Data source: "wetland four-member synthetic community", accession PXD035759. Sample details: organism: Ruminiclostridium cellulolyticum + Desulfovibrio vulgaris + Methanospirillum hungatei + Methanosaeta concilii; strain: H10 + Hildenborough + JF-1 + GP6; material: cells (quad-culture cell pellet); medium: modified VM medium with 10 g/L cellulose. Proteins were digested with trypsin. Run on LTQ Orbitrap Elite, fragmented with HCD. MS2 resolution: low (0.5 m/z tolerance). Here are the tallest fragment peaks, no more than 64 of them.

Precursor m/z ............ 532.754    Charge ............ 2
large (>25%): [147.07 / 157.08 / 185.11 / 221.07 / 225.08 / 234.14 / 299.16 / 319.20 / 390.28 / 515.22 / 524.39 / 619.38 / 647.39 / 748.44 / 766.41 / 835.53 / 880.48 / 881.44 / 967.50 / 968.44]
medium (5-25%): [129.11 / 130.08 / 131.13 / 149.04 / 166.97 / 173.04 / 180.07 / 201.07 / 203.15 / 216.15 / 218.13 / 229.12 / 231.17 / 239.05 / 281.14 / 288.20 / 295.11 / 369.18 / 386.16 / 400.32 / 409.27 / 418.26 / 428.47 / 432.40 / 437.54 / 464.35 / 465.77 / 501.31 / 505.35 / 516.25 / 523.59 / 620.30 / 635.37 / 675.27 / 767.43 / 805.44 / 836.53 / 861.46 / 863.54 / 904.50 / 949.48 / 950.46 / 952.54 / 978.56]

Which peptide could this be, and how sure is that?
PSNFNDGVSK
Confidence: 99%

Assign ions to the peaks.
967.50 y9, 880.48 y8, 185.11 b2, 968.44 y9 M+1, 157.08 a2, 390.28 y4, 234.14 y2, 766.41 y7, 299.16 b3, 147.07 y1, 748.44 y7-H2O, 881.44 y8 M+1, 619.38 y6, 129.11 y1-H2O, 950.46 y9-NH3, 281.14 b3-H2O, 418.26 a4, 505.35 y5, 767.43 y7 M+1, 216.15 y2-H2O, 675.27 b6, 949.48 y9-H2O, 620.30 y6 M+1